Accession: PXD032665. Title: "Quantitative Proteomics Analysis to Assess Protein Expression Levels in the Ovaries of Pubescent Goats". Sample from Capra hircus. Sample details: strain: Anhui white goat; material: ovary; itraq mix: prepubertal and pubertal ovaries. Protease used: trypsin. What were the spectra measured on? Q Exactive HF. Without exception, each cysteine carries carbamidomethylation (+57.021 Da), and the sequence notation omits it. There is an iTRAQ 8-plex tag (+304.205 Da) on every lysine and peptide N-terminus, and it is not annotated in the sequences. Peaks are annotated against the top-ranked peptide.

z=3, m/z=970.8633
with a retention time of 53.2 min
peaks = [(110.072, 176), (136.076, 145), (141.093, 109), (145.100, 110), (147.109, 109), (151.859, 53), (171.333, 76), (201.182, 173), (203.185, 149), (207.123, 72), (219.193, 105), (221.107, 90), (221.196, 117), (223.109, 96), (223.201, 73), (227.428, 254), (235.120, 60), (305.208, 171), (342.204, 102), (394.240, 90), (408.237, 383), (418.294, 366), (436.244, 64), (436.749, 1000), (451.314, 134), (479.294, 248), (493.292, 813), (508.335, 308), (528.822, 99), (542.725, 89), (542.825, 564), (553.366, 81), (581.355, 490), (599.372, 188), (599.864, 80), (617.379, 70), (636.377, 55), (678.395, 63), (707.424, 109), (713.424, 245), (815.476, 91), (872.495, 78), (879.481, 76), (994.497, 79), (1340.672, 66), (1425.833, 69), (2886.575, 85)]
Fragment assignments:
m/z 451.314: y1 +K
m/z 508.335: y2 +G
m/z 707.424: y4 +AQ
m/z 879.481: y6 +GD
m/z 994.497: y7 +D
m/z 418.294: b1 +I
m/z 581.355: b2 +Y
m/z 815.476: b4 +PH
m/z 408.237: b4 2+
m/z 872.495: b5 +G
m/z 436.749: b5 2+
m/z 493.292: b6 2+ +L
m/z 542.825: b7 2+ +V
m/z 599.372: b8 2+ +L
m/z 1425.833: b10 +LD
m/z 713.424: b10 2+
m/z 553.366: a2
m/z 207.123: internal-PH-CO
m/z 235.120: internal-PH
m/z 342.204: internal-LLD
m/z 617.379: internal-PHGLVL
m/z 110.072: imm H
m/z 136.076: imm Y
Proposed sequence: IYPHGLVLLDLQSYDGDAQGK (prob. 99%)
Mods: only the fixed ones
Monoisotopic mass: 2909.5748 Da
Precursor mass error: -2.3 ppm
Explained intensity: 68%
Bonds covered: 13 of 20
Taxon: Capra hircus
Order not shown by the fragments: P3-H4, L9-D10, L11-Y14, G16-D17, A18-Q19